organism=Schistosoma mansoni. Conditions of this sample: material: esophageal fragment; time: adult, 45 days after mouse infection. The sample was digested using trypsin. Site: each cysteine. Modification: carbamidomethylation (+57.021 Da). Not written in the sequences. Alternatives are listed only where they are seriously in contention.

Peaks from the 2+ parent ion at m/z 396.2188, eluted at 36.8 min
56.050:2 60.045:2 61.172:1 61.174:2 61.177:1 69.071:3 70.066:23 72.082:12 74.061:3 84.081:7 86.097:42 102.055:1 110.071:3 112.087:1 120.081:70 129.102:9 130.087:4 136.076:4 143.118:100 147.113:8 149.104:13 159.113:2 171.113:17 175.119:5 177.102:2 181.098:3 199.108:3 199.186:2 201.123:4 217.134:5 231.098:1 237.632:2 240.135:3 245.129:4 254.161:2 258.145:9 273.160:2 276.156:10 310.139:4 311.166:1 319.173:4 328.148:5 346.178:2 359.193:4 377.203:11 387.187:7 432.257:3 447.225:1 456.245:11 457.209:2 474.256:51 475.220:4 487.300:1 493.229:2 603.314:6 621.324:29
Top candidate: GIFPTEK, 99%
PTMs: none
Theoretical neutral mass: 790.4225 Da
Mass error: +0.7 ppm
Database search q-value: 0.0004
Species: Schistosoma mansoni
Order not fixed by the main ion series: G1-I2
Assigned peaks:
* 147.113 = y_1
* 276.156 = y_2
* 377.203 = y_3
* 474.256 = y_4
* 237.632 = y_4^2+
* 621.324 = y_5
* 311.166 = y_5^2+
* 171.113 = b_2
* 129.102 = y_1-H2O
* 130.087 = y_1-NH3
* 258.145 = y_2-H2O
* 359.193 = y_3-H2O
* 456.245 = y_4-H2O
* 603.314 = y_5-H2O
* 143.118 = a_2
* 181.098 = PT-H2O internal
* 199.108 = PT internal
* 217.134 = FP-CO internal
* 231.098 = TE internal
* 245.129 = FP internal
* 310.139 = PTE-H2O internal
* 328.148 = PTE internal
* 346.178 = FPT internal
* 475.220 = FPTE internal
* 70.066 = Imm-P
* 74.061 = Imm-T
* 84.081 = Imm-K-NH3
* 86.097 = Imm-L/I
* 102.055 = Imm-E
* 120.081 = Imm-F